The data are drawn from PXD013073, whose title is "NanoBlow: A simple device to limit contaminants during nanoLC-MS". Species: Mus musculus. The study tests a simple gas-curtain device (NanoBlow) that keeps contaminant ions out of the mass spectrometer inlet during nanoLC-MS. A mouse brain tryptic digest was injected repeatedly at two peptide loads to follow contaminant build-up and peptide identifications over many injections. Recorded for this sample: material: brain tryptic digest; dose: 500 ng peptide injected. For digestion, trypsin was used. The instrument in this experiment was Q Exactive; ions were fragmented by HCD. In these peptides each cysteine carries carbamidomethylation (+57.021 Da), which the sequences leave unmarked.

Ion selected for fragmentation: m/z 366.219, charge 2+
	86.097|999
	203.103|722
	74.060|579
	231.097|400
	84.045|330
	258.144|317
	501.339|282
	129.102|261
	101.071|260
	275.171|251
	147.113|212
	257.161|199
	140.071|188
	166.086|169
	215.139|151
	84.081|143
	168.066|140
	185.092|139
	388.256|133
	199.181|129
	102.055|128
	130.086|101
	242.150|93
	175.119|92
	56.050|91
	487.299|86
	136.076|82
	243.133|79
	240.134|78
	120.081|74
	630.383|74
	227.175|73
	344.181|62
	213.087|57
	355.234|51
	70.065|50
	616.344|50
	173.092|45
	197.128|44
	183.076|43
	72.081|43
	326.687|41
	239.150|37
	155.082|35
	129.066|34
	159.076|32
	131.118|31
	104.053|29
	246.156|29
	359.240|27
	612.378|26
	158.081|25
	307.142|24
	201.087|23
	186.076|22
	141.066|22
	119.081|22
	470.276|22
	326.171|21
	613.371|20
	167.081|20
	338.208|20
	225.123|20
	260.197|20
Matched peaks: 147.113 -> y1 +K; 260.197 -> y2 +L; 388.256 -> y4 +AG; 501.339 -> y5 +L; 231.097 -> b2 +ET; 344.181 -> b3 +L; 129.102 -> y1-H2O; 130.086 -> y1-NH3; 213.087 -> b2-H2O; 326.171 -> b3-H2O; 102.055 -> a1; 203.103 -> a2; 242.150 -> int LAG; 355.234 -> int LAGL; 74.060 -> imm T; 84.045 -> imm E-H2O; 84.081 -> imm K-NH3; 86.097 -> imm L/I
Likeliest peptide: ETLAGLK 55%; TELAGLK 15%
The peaks leave doubt about the order of one residue pair.